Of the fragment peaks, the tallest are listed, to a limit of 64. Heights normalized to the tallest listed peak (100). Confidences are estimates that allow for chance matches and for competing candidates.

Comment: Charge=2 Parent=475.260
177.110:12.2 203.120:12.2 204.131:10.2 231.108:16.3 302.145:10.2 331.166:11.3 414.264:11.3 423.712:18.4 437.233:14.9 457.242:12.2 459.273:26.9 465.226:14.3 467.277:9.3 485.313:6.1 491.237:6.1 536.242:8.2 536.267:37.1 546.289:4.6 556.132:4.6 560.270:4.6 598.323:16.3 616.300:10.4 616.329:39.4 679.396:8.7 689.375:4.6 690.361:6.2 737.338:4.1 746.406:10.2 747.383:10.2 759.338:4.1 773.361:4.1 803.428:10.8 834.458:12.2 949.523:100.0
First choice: GNVH[Carbamidomethyl]APIGK
Confidence: probable
Elemental formula: C41H68N14O12; Monoisotopic mass: 948.5141 Da; From protein: Large ribosomal subunit protein uL1 (rplA, P56029); Measured neutral mass: 948.505 Da; Order not fixed by the main ion series: G1-V3, P6-I7
Annotated peaks: 485.31: y(5), 679.40: y(6), 465.23: b(4), 536.27: b(5), 746.41: b(7), 803.43: b(8), 616.30: b(6)-17, 437.23: a(4)

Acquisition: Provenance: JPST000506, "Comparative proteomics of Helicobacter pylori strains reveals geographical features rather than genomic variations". Sample details: organism: Helicobacter pylori. Protein cleavage by trypsin.